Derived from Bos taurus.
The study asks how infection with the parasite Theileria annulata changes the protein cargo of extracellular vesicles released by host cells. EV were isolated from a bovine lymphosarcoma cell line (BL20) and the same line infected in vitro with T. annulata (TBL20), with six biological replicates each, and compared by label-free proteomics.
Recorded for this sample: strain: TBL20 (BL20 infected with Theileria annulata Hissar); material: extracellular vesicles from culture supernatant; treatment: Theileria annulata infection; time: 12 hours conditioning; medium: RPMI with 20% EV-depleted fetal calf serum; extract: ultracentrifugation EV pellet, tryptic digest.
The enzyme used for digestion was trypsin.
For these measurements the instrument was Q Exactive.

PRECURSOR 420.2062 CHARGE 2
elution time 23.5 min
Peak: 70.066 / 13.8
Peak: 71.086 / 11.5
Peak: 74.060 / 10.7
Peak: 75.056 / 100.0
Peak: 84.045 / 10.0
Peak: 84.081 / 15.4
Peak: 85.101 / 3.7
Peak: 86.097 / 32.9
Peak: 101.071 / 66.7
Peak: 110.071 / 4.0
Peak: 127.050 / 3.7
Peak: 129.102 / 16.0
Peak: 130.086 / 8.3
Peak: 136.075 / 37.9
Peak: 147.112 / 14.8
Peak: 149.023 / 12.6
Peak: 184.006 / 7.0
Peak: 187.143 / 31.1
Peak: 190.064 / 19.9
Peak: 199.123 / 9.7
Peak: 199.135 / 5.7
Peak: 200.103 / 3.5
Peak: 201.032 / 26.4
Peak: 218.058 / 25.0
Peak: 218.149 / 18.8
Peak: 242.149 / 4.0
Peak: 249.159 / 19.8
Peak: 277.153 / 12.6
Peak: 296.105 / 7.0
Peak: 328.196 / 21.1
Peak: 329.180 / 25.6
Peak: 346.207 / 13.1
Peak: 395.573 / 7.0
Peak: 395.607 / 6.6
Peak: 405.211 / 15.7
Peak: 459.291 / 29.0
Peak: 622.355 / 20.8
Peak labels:
imm. Q 101.071
imm. Y 136.075
imm. L/I 86.097
y(4) 459.291
y(3)-NH3 329.180
b(2) 218.058
y(3)-H2O 328.196
y(5) 622.355
a(2) 190.064
y(2) 218.149
y(1)-H2O 129.102
int(YIQ) 405.211
imm. K-NH3 84.081
y(1) 147.112
y(3) 346.207
imm. Q-NH3 84.045
y(1)-NH3 130.086
Best candidate: GC(cam)YIQAK
Chance of being right: 99%
Modifications: carbamidomethylation on C2
Error: -3.4 ppm
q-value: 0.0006